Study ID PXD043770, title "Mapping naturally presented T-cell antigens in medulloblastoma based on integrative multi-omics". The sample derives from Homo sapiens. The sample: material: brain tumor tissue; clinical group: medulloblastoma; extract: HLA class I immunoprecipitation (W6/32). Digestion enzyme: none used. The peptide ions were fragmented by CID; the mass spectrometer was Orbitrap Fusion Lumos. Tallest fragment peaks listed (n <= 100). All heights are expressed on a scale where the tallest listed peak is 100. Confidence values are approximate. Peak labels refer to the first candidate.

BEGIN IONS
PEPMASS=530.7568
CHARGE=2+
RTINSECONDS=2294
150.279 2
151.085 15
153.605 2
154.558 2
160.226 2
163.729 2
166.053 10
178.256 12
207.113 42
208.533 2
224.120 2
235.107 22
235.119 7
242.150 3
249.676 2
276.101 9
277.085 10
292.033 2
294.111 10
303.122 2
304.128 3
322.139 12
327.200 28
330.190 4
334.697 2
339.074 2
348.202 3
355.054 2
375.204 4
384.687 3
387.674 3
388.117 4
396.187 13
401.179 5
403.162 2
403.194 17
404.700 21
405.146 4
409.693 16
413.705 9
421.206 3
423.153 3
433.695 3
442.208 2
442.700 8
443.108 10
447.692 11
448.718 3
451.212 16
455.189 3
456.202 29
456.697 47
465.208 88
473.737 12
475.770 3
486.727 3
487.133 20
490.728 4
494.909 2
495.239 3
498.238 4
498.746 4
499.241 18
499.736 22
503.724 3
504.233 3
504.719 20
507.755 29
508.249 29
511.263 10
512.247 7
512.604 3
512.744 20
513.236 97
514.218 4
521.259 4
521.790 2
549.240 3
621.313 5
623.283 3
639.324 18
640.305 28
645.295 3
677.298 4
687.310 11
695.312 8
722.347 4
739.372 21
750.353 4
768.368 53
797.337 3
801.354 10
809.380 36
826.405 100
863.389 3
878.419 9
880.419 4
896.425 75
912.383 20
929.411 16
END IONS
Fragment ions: 511.263: y4, 640.305: y5, 739.372: y6, 826.405: y7, 413.705: y7^2, 495.239: y8^2, 235.107: b2, 322.139: b3, 421.206: b4, 687.310: b6, 801.354: b7, 401.179: b7^2, 929.411: b8, 465.208: b8^2, 242.150: y2-18, 623.283: y5-17, 722.347: y6-17, 809.380: y7-17, 404.700: y7-18^2, 486.727: y8-17^2, 304.128: b3-18, 403.194: b4-18, 912.383: b8-17, 456.202: b8-18^2, 456.697: b8-17^2, 207.113: a2
Peptide call: AYSVEHNQL
How sure: confident, 99%
PTMs: none
Formula: C46H69N13O16
Precursor error: +0.5 ppm
Bond coverage: 8 of 8
Protein: Protein PRRC2C (PRRC2C, Q9Y520)
Species: Homo sapiens
Measured neutral mass: 1059.499 Da
Stretches of unproven order: none
Probably mixed in: HPLGSFEQM[+15.9949], charge 2, m/z 531.24; its peaks: 166.053: y1, 235.119: b2, 294.111: y2, 348.202: b3, 423.153: y3, 639.324: b6, 768.368: b7, 896.425: b8